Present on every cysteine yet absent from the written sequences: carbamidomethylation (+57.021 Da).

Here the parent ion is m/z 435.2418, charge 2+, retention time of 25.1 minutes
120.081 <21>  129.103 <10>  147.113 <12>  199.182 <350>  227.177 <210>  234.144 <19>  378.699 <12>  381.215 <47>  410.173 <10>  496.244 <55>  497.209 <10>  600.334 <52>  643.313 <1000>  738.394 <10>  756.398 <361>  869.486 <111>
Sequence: ILFDFSK (confident)
Chemical formula: C43H64N8O11; Theoretical neutral mass: 868.4695 Da; Share of listed intensity explained: 97%; Bonds covered: 6 of 6; Measured neutral mass: 868.469 Da
Labelled peaks:
120.081  immonium F
129.103  y1-H2O
147.113  y1
199.182  a2
227.177  b2
234.144  y2
378.699  y6++
381.215  y3
410.173  internal-FDF
496.244  y4
497.209  internal-FDFS
643.313  y5
756.398  y6
869.486  parent

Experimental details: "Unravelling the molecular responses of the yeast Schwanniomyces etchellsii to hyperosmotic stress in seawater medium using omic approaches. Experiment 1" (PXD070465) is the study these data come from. Recorded for this sample: organism: Schwanniomyces etchellsii; strain: CECT 11406; material: yeast cells. The protease used was trypsin. MS used: TripleTOF 6600+.